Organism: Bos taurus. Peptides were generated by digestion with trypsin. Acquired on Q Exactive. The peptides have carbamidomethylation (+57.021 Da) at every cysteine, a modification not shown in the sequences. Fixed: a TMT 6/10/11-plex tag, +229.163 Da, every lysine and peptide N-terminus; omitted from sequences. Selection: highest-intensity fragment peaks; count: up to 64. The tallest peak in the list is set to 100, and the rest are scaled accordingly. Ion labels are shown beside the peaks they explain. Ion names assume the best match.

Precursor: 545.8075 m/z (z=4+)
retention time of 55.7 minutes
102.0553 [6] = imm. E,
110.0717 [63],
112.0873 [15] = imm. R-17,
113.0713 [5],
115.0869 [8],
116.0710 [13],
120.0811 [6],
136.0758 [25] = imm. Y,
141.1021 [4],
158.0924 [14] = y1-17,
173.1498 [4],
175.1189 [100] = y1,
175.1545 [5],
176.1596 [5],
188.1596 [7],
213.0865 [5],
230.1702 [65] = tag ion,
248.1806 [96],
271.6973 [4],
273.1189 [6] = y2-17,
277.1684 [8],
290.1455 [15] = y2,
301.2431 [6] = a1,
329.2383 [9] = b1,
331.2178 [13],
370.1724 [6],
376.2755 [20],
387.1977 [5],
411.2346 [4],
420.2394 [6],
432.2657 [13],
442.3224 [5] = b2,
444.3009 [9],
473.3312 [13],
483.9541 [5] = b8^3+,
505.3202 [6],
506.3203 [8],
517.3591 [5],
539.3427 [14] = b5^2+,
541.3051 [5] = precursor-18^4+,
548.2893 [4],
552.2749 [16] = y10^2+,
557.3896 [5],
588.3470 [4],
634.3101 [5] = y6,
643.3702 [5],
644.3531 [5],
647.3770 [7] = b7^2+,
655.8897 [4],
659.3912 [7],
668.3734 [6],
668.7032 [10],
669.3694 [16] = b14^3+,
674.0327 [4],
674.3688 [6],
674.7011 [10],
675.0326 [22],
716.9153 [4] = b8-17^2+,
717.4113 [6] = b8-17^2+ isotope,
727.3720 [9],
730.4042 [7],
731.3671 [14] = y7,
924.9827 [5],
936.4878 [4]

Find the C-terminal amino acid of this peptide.
It is arginine (R).

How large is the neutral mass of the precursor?
Neutral mass: 2179.201 Da; formula: (m/z − 1.00728) × 4.

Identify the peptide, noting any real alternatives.
VIYKDSERPSGISDR, probability 0.99

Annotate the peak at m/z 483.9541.
m/z 483.9541 corresponds to b8^3+, i.e. the first 8 residues (VIYKDSER), charge 3+.

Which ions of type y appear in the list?
y1, y2, y6, y7 and y10.

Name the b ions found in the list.
b1, b2, b5, b7, b8 and b14.

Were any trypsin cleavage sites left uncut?
1 (after K4).